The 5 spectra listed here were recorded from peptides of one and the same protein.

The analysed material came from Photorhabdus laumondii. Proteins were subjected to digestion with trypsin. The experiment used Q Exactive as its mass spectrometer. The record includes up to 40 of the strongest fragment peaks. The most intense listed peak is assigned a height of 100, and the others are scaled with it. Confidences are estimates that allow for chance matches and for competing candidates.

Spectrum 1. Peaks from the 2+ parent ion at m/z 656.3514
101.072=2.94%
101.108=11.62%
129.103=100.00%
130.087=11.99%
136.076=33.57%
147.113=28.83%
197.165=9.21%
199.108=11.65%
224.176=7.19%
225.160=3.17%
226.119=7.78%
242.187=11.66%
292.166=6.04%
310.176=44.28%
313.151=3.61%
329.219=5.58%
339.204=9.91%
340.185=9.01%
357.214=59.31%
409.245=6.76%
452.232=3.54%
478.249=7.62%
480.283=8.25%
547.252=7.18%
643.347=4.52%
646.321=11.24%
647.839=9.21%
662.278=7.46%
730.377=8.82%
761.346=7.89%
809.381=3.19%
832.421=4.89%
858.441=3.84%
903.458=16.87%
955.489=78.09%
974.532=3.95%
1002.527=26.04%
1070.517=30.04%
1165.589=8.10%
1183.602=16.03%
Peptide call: KLDPQSYAVYK - 0.99
Identified fragments:
147.11: y1 +K
310.18: y2 +Y
409.25: y3 +V
480.28: y4 +A
643.35: y5 +Y
730.38: y6 +S
858.44: y7 +Q
955.49: y8 +P
478.25: y8^2+
1070.52: y9 +D
1183.60: y10 +L
242.19: b2 +KL
357.21: b3 +D
832.42: b7
903.46: b8 +A
452.23: b8^2+
1002.53: b9 +V
1165.59: b10 +Y
129.10: y1-18
130.09: y1-17
292.17: y2-18
224.18: b2-18
225.16: b2-17
339.20: b3-18
340.19: b3-17
101.11: a1
329.22: a3
974.53: a9
647.84: p-17^2+
226.12: internal PQ
313.15: internal PQS
547.25: internal PQSYA
646.32: internal PQSYAV
101.07: Imm-Q
136.08: Imm-Y

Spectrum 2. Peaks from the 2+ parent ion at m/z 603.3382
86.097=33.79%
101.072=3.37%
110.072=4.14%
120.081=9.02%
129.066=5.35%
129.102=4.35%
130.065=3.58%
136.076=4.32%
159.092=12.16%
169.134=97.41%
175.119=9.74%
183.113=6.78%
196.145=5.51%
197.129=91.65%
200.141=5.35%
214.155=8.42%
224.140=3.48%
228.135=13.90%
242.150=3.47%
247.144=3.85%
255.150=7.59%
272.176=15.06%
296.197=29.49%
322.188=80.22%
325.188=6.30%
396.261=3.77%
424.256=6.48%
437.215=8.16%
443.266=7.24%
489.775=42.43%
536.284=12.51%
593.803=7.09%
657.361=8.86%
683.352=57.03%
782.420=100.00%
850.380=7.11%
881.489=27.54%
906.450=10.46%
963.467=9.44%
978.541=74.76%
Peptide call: AGVPVVFVDFR - 0.99
Identified fragments:
175.12: y1 +R
322.19: y2 +F
437.22: y3 +D
536.28: y4 +V
683.35: y5 +F
782.42: y6 +V
881.49: y7 +V
978.54: y8 +P
489.78: y8^2+
129.07: b2 +AG
228.14: b3 +V
325.19: b4 +P
424.26: b5 +V
101.07: a2
200.14: a3
396.26: a5
169.13: internal VP-28
197.13: internal VP
247.14: internal VF
296.20: internal VPV
443.27: internal PVVF
657.36: internal PVVFVD
120.08: Imm-F

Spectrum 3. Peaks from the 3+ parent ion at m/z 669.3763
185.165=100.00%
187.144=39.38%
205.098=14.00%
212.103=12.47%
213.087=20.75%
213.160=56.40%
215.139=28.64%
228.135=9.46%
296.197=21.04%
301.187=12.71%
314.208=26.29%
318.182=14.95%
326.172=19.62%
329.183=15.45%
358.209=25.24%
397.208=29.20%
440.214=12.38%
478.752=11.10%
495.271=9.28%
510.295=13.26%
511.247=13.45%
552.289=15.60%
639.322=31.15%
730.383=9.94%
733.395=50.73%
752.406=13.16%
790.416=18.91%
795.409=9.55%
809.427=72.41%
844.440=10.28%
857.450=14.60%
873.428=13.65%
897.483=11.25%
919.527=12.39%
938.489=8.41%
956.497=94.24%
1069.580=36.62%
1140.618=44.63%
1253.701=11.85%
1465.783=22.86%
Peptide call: VLTLNPDIAIFGLSGHGPGK - 0.99
Identified fragments:
301.19: y3 +PGK
358.21: y4 +G
495.27: y5 +H
552.29: y6 +G
639.32: y7 +S
752.41: y8 +L
809.43: y9 +G
956.50: y10 +F
478.75: y10^2+
1069.58: y11 +I
1140.62: y12 +A
1253.70: y13 +I
1465.78: y15 +PD
733.40: y15^2+
790.42: y16^2+ +N
897.48: y18^2+ +TL
213.16: b2 +VL
314.21: b3 +T
938.49: y10-18
296.20: b3-18
919.53: b9-18
185.17: a2
187.14: internal LT-28
205.10: internal FG
212.10: internal NP
213.09: internal PD
215.14: internal LT
228.14: internal LN
318.18: internal IFG
326.17: internal PDI
329.18: internal TLN
397.21: internal PDIA
440.21: internal LNPD
510.30: internal PDIAI

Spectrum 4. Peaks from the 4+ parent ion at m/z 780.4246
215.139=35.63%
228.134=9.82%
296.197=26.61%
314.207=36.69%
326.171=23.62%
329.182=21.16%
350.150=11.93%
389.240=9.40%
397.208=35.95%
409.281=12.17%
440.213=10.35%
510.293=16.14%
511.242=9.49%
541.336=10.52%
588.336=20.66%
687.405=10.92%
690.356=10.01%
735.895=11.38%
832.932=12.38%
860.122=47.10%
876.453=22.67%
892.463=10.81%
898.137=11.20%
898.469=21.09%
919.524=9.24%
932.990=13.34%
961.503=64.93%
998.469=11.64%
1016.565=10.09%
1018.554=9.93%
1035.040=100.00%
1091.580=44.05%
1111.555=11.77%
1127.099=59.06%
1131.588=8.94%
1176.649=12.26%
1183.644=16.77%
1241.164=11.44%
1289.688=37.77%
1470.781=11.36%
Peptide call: VLTLNPDIAIFGLSGHGPGKDSELVAQLEK - 0.99
Identified fragments:
389.24: y3 +LEK
588.34: y5 +AQ
687.41: y6 +V
1016.57: y9 +SEL
1131.59: y10 +D
1470.78: y14
735.90: y14^2+
832.93: y16^2+ +GH
876.45: y17^2+ +S
932.99: y18^2+ +L
961.50: y19^2+ +G
1035.04: y20^2+ +F
690.36: y20^3+
1091.58: y21^2+ +I
1127.10: y22^2+ +A
1183.64: y23^2+ +I
1241.16: y24^2+ +D
1289.69: y25^2+ +P
860.12: y25^3+
898.14: y26^3+ +N
314.21: b3 +VLT
541.34: b5 +LN
296.20: b3-18
409.28: b4-18
919.52: b9-18
215.14: internal LT
228.13: internal LN
326.17: internal PDI
329.18: internal TLN
397.21: internal PDIA
440.21: internal LNPD
510.29: internal PDIAI
898.47: y26^3+ isotope

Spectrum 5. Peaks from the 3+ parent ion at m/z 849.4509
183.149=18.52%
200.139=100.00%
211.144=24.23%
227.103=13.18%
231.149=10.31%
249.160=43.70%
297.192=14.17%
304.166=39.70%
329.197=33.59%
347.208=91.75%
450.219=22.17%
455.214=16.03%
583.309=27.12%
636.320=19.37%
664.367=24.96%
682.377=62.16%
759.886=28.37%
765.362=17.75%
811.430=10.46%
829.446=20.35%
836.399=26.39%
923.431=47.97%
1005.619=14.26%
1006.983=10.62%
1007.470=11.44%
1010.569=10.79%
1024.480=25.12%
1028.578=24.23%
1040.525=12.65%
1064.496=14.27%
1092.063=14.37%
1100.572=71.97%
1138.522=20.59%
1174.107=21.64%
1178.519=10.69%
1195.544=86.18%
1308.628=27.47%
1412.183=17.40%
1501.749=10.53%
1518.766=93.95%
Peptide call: AKFPEIDKVPLIGNTSAESVSSEK - 0.99
Identified fragments:
450.22: y4
636.32: y6 +SV
765.36: y7 +E
836.40: y8 +A
923.43: y9 +S
1024.48: y10 +T
1138.52: y11 +N
1195.54: y12 +G
1308.63: y13 +I
1518.77: y15 +PL
759.89: y15^2+
1100.57: y21^2+
1174.11: y22^2+ +F
200.14: b2 +AK
347.21: b3 +F
1028.58: b9
1178.52: y12-17
1501.75: y15-17
1092.06: y21-17^2+
329.20: b3-18
1010.57: b9-18
183.15: internal PL-28
211.14: internal PL
227.10: internal PE
455.21: internal PEID
583.31: internal PEIDK
682.38: internal PEIDKV

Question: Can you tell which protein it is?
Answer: ABC transporter substrate-binding protein (GPY51_01635, A0A6L9JFS6).

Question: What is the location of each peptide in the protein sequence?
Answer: KLDPQSYAVYK (82-92), AKFPEIDKVPLIGNTSAESVSSEK (93-116), VLTLNPDIAIFGLSGHGPGK (117-136), VLTLNPDIAIFGLSGHGPGKDSELVAQLEK (117-146), AGVPVVFVDFR (147-157).

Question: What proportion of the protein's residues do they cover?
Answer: 76 of 377 residues; coverage 20%.